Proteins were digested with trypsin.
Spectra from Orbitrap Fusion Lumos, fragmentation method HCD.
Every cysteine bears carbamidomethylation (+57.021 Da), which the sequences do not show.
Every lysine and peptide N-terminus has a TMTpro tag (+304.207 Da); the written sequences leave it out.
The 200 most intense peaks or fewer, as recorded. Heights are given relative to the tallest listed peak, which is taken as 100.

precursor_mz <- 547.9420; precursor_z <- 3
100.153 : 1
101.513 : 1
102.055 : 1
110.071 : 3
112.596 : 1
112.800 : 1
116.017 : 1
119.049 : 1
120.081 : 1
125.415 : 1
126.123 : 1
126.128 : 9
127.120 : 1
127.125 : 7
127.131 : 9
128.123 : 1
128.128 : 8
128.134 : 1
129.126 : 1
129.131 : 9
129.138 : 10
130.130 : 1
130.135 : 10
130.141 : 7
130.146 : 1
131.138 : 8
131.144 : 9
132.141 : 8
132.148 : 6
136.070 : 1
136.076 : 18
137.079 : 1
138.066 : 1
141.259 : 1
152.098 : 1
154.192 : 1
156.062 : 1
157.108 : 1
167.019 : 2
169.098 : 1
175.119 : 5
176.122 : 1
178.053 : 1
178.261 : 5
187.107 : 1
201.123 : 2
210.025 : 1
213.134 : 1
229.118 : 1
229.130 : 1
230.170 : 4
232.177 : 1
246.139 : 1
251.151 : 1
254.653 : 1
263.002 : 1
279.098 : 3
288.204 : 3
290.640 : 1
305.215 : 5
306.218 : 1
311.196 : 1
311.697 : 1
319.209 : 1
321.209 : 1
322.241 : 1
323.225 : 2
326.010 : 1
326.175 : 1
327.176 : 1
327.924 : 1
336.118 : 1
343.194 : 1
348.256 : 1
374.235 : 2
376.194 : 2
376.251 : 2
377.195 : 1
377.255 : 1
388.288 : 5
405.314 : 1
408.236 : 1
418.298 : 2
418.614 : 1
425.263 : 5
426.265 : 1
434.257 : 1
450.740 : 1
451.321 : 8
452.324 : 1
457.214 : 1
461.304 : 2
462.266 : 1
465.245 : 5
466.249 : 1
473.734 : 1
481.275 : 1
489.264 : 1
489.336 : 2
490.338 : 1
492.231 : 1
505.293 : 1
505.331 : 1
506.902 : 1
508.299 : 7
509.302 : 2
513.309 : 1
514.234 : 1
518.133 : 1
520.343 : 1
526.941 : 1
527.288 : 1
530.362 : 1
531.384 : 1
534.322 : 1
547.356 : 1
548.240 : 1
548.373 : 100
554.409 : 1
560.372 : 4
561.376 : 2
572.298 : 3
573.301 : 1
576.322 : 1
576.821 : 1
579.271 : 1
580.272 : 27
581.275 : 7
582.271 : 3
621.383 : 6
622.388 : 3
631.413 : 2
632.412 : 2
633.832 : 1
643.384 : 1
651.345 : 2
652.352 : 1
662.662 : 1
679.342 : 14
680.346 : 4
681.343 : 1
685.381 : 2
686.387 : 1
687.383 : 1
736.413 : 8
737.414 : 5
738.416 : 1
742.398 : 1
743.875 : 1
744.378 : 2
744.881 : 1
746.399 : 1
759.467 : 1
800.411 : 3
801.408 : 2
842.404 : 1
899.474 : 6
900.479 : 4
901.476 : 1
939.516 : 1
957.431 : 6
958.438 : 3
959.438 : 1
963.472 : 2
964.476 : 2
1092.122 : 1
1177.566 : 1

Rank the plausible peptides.
CDVYDIM[Oxidation]HLR (99%)

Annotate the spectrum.
imm H (110.071), reporter (126.123), reporter (126.128), reporter (127.120), reporter (127.125), reporter (127.131), reporter (128.123), reporter (128.128), reporter (128.134), reporter (129.126), reporter (129.131), reporter (129.138), reporter (130.130), reporter (130.135), reporter (130.141), reporter (130.146), reporter (131.138), reporter (131.144), reporter (132.141), reporter (132.148), imm Y (136.076), imm Y isotope (137.079), y1-H2O+ (157.108), y1+ (175.119), y1+ isotope (176.122), internal DI-CO (201.123), y3++ (213.134), internal DI (229.118), internal HL (251.151), internal YD (279.098), y2+ (288.204), whole tag (305.215), whole tag isotope (306.218), y5-CH4SO++ (311.196), y5-CH4SO++ isotope (311.697), y5++ (343.194), y3-NH3+ (408.236), y3+ (425.263), y3+ isotope (426.265), b1+ (465.245), b1+ isotope (466.249), y4-CH4SO+ (508.299), y4-CH4SO+ isotope (509.302), y4+ (572.298), y4+ isotope (573.301), b2+ (580.272), b2+ isotope (581.275), y5-CH4SO+ (621.383), y5-CH4SO+ isotope (622.388), a3+ (651.345), a3+ isotope (652.352), b3+ (679.342), b3+ isotope (680.346), b3+ 2nd isotope (681.343), y5+ (685.381), y5+ isotope (686.387), y6-CH4SO+ (736.413), y6-CH4SO+ isotope (737.414), y6-CH4SO+ 2nd isotope (738.416), y6+ (800.411), y6+ isotope (801.408), b4+ (842.404), y7-CH4SO+ (899.474), y7-CH4SO+ isotope (900.479), y7-CH4SO+ 2nd isotope (901.476), b5+ (957.431), b5+ isotope (958.438), b5+ 2nd isotope (959.438), y7+ (963.472), y9+ (1177.566)

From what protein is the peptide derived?
NADH dehydrogenase [ubiquinone] 1 alpha subcomplex subunit 9, mitochondrial (Ndufa9, Q9DC69), residues 86 to 95.